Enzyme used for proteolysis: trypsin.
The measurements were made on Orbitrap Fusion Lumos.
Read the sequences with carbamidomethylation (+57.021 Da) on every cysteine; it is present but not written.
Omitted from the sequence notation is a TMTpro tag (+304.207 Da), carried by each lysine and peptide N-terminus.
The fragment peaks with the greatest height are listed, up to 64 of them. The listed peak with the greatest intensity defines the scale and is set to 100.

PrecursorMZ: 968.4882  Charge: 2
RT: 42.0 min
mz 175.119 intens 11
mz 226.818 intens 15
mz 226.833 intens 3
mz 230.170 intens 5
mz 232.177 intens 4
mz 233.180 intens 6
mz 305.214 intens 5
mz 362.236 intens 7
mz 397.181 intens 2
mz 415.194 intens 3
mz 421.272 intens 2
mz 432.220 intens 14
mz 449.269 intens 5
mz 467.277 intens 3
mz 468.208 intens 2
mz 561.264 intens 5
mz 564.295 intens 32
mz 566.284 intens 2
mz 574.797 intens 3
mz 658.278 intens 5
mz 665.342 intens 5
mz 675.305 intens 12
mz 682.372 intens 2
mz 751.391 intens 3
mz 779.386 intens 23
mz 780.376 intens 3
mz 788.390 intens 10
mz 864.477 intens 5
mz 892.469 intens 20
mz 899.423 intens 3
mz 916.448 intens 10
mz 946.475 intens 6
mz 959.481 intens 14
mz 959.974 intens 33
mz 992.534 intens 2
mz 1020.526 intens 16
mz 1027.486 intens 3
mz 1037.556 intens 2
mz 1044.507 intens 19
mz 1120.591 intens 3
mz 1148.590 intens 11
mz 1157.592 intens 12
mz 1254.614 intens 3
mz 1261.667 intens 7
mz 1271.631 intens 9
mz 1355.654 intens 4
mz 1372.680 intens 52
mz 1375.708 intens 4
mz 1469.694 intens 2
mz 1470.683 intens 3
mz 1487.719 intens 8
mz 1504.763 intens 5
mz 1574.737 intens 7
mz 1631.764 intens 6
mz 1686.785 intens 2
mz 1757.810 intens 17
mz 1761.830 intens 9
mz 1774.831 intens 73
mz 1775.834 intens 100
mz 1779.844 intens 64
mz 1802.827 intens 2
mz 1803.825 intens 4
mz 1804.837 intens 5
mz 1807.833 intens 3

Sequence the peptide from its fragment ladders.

At charge 2+, a precursor m/z of 968.4882 gives a neutral mass of 1934.962 Da.

For the y series, read from the C-terminus and start from water plus a proton (19.018):
y1 175.119: +156.101 = R
y3 432.220: +257.101 = a gap (could be A + W, or C(+57.02) + P, or E + Q, in either order)
y4 561.264: +129.044 = E
y5 675.305: +114.041 = N
y6 788.390: +113.085 = L/I
y7 916.448: +128.058 = Q
y8 1044.507: +128.059 = Q
y9 1157.592: +113.085 = L/I
y10 1271.631: +114.039 = N
y11 1372.680: +101.049 = T
y12 1487.719: +115.039 = D
y13 1574.737: +87.018 = S
Whole peptide (MH+) minus the last y ion: 361.23 = G with the terminal +304.21

b ions in order from the N-terminus, measured from a proton (1.007):
b1 362.236: +361.229 = G with the terminal +304.21
b2 449.269: +87.033 = S
b3 564.295: +115.026 = D
b4 665.342: +101.047 = T
b5 779.386: +114.044 = N
b6 892.469: +113.083 = L/I
b7 1020.526: +128.057 = Q
b8 1148.590: +128.064 = Q
b9 1261.667: +113.077 = L/I
b10 1375.708: +114.041 = N
b11 1504.763: +129.055 = E
Gap between the last b ion and the whole peptide (MH+, less water): 413.20 = residues not identified by this step

So far the sequence reads GSDTNLQQLNE[gap 257.101]R, with masses in place of the unread parts. Read L as L or I.

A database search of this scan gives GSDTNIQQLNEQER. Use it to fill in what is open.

257.101: QE, 257.101 by calculation
Its calculated mass is 1934.962 Da, and the precursor gives 1934.962.

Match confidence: 99%
Assignments: 175.119 y1; 305.214 intact tag; 362.236 b1; 415.194 y3-NH3; 421.272 a2; 432.220 y3; 449.269 b2; 561.264 y4; 564.295 b3; 658.278 y5-NH3; 665.342 b4; 675.305 y5; 751.391 a5; 779.386 b5; 788.390 y6; 864.477 a6; 892.469 b6; 899.423 y7-NH3; 916.448 y7; 959.481 precursor-H2O++; 959.974 precursor-NH3++; 992.534 a7; 1020.526 b7; 1027.486 y8-NH3; 1044.507 y8; 1120.591 a8; 1148.590 b8; 1157.592 y9; 1254.614 y10-NH3; 1261.667 b9; 1271.631 y10; 1355.654 y11-NH3; 1372.680 y11; 1375.708 b10; 1469.694 y12-H2O; 1470.683 y12-NH3; 1487.719 y12; 1504.763 b11; 1574.737 y13